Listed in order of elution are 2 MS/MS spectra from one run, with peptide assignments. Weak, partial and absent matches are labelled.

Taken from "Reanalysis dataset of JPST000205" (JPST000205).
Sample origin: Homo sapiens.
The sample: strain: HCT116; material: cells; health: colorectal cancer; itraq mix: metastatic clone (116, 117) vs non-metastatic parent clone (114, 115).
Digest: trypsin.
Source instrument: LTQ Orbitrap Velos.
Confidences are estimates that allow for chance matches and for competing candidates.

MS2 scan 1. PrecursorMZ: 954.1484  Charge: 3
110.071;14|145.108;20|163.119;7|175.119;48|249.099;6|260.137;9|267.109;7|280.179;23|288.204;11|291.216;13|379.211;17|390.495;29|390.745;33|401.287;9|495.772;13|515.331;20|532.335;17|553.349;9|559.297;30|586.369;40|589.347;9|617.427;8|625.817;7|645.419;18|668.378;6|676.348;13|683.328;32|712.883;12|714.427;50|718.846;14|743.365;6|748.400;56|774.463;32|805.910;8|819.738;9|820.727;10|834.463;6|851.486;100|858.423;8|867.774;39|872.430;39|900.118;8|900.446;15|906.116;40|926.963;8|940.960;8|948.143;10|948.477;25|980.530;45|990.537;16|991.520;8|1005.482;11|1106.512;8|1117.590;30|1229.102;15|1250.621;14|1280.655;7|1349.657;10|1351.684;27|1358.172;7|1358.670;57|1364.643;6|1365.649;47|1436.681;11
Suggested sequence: no peptide assigned

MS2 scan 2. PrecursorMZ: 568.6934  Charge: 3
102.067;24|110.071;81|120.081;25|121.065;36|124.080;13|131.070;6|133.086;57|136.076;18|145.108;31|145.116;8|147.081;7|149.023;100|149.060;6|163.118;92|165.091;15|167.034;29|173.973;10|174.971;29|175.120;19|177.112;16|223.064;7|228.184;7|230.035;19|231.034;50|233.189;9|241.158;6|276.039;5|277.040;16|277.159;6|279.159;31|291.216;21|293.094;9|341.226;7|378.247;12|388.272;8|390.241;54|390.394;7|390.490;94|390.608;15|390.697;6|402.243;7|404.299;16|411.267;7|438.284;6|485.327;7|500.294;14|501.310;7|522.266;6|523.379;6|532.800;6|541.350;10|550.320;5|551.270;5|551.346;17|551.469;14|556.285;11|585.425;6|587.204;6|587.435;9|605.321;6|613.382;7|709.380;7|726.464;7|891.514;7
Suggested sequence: unassigned